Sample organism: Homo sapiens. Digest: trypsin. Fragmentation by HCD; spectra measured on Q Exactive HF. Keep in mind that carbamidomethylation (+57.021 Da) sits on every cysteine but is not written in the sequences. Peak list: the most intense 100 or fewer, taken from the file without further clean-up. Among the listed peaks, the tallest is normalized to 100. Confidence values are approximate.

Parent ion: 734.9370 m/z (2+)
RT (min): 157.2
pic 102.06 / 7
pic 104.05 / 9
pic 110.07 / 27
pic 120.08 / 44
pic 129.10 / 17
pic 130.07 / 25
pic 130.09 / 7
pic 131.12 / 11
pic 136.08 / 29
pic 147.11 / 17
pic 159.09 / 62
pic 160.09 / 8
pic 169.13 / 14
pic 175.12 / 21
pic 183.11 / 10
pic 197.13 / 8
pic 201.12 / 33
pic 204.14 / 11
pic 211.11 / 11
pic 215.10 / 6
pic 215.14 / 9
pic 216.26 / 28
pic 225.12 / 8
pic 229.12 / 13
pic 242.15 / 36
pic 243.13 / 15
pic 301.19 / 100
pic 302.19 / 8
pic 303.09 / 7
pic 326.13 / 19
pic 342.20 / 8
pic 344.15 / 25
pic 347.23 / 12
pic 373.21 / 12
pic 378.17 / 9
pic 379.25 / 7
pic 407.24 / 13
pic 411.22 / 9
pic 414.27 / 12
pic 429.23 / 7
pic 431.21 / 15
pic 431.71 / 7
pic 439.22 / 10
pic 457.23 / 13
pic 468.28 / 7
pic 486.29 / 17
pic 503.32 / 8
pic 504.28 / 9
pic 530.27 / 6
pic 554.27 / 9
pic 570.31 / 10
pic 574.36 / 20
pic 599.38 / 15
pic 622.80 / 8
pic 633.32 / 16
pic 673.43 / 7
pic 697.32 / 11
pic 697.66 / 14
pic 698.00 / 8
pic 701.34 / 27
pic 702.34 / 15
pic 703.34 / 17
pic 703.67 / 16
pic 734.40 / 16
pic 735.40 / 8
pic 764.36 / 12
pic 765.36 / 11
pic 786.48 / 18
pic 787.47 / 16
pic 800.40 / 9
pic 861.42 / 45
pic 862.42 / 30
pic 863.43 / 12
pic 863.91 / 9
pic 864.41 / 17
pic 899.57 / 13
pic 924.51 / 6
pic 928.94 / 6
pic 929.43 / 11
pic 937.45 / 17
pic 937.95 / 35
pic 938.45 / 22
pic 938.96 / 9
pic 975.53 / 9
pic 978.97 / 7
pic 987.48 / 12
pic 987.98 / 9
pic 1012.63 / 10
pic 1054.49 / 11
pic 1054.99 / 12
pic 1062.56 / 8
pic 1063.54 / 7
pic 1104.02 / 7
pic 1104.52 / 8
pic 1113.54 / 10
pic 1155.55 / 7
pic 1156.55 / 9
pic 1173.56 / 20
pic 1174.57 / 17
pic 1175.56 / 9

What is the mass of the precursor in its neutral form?
1467.859 Da, obtained as 2 × (m/z − 1.00728).

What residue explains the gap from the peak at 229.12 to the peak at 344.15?
Between the peaks lies a gap of 115.03, matching aspartate (D), for which the residue mass is 115.03.

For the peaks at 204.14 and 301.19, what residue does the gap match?
The observed gap, 97.05, agrees with the residue mass of proline (P), 97.05.

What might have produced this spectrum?
EVDILISTALIPGK
Assignment confidence: firm, 99%

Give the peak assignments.
102.06: a1
129.10: y1-H2O
130.09: y1-NH3
147.11: y1
201.12: a2
204.14: y2
211.11: b2-H2O
229.12: b2
301.19: y3
302.19: y3 13C
326.13: b3-H2O
342.20: internal-DIL
344.15: b3
373.21: internal-ISTA
414.27: y4
429.23: a4
439.22: b4-H2O
457.23: b4
570.31: b5
786.48: y8
899.57: y9
924.51: b9-H2O
1012.63: y10
Probable second peptide in the scan: LGVHPLSCHGWVLGEHGDSSVPVWSGMNVAGVSLK/5 at m/z 734.57, with y3 347.23, b4 407.24, y5 503.32, y6 574.36, y7 673.43, y8 787.47, y10 975.53, y11 1062.56